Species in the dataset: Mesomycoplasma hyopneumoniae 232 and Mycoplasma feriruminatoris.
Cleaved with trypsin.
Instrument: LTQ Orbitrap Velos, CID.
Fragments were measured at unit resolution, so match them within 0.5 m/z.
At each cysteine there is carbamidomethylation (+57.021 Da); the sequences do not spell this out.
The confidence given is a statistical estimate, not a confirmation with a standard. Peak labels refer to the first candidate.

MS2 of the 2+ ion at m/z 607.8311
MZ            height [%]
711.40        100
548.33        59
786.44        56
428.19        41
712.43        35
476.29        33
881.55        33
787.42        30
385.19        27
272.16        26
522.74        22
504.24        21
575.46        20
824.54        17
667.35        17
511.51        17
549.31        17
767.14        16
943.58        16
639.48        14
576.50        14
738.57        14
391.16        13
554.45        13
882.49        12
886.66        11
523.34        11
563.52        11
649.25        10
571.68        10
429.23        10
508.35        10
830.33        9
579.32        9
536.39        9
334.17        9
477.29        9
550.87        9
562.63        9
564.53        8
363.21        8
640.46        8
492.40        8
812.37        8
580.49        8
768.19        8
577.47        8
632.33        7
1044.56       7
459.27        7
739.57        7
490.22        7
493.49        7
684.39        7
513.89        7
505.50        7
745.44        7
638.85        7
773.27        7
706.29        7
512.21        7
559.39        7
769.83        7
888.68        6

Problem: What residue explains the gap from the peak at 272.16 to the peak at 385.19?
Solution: Measured gap 113.03 versus residue mass 113.08: a match to leucine or isoleucine (L/I).

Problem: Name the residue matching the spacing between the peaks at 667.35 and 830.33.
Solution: The separation is 162.98, consistent with tyrosine (Y) at residue mass 163.06.

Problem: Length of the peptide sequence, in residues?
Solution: Length: 10 residues.

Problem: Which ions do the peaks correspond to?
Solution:
ion	m/z
y2	272.16
b3	334.17
a4	363.21
y3	385.19
b4	391.16
b5	504.24
y8++	522.74
y4	548.33
y4 13C	549.31
b6-H2O	649.25
b6	667.35
y5	711.40
y5 13C	712.43
b7-H2O	812.37
y6	824.54
b7	830.33
y7	881.55
y7 13C	882.49
b8	943.58
y8	1044.56

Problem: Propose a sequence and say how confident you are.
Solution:
1. LGYGLYYIPR: 0.99

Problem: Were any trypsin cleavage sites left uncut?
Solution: No missed sites.

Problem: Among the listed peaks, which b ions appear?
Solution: b3, b4, b5, b6, b7 and b8.

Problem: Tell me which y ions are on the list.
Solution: y2, y3, y4, y5, y6, y7 and y8.